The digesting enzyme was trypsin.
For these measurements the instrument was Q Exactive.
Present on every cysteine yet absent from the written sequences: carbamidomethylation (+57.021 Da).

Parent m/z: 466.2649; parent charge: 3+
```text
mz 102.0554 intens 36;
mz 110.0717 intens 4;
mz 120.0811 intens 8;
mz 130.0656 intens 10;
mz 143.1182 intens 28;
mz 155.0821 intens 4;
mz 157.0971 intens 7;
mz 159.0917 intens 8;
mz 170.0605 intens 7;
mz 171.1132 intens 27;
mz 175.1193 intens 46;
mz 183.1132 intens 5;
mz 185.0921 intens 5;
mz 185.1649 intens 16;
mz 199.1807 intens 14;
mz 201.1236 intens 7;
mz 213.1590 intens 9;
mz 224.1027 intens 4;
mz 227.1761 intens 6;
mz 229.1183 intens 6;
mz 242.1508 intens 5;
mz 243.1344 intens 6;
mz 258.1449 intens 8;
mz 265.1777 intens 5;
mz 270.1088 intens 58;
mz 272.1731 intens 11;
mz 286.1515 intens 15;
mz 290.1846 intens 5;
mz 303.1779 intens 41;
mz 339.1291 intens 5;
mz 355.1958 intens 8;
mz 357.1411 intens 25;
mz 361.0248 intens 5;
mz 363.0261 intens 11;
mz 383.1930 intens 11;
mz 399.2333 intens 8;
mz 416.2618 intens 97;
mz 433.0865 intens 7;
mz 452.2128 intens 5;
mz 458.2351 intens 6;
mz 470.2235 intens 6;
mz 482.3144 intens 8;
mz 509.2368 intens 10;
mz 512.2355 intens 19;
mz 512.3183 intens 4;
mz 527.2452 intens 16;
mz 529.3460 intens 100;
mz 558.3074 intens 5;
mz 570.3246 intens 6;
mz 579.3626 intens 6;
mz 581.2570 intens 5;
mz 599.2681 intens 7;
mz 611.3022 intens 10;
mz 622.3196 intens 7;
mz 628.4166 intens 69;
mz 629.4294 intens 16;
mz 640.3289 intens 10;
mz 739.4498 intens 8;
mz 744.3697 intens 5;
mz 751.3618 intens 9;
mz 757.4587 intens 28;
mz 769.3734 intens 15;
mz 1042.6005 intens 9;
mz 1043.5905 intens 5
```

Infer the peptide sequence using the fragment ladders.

Precursor at m/z 466.2649 and 3+, hence neutral mass 1395.773 Da.

The y series is read from the C-terminus and starts from water plus a proton (19.018):
y1 175.1193: +156.1015 = R
y2 303.1779: +128.0586 = Q
y3 416.2618: +113.0839 = L/I
y4 529.3460: +113.0842 = L/I
y5 628.4166: +99.0706 = V
y6 757.4587: +129.0421 = E
y 1042.6005: +285.1418 = a gap that fits E + R, or V + W (order open)
Delta (MH+ - last y): 354.18 = an unresolved gap

b ladder (N-terminus first), start = proton (1.007):
b2 171.1132: +170.1059 = a gap that fits A + V, or G + L/I (order open)
b3 258.1449: +87.0317 = S
b4 355.1958: +97.0509 = P
b6 527.2452: +172.0494 = a gap that fits D + G (order open)
b7 640.3289: +113.0837 = L/I
b8 769.3734: +129.0445 = E

These steps get as far as {170.1059}SP{172.0494}LEVLLQR, leaving the gaps open. Each L may be isoleucine.

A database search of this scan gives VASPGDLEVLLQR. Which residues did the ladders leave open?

- VA: calculated 170.106, observed 170.1059
- GD: calculated 172.048, observed 172.0494
Calculated mass 1395.772 Da; observed 1395.773 Da.

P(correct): 99%
Fragment assignments: 175.1193: y1, 303.1779: y2, 416.2618: y3, 529.3460: y4, 265.1777: y4²⁺, 628.4166: y5, 757.4587: y6, 1042.6005: y9, 570.3246: y10²⁺, 171.1132: b2, 258.1449: b3, 355.1958: b4, 527.2452: b6, 640.3289: b7, 769.3734: b8, 286.1515: y2-NH3, 399.2333: y3-NH3, 512.3183: y4-NH3, 739.4498: y6-H2O, 509.2368: b6-H2O, 622.3196: b7-H2O, 751.3618: b8-H2O, 143.1182: a2, 155.0821: internal PG, 157.0971: internal SP-CO, 185.0921: internal SP, 185.1649: internal VL-CO, 199.1807: internal LL-CO, 201.1236: internal DL-CO, 213.1590: internal VL, 227.1761: internal LL, 229.1183: internal DL, 242.1508: internal LQ, 243.1344: internal LE, 270.1088: internal PGD, 357.1411: internal SPGD, 383.1930: internal PGDL, 512.2355: internal PGDLE, 611.3022: internal PGDLEV, 102.0554: immonium E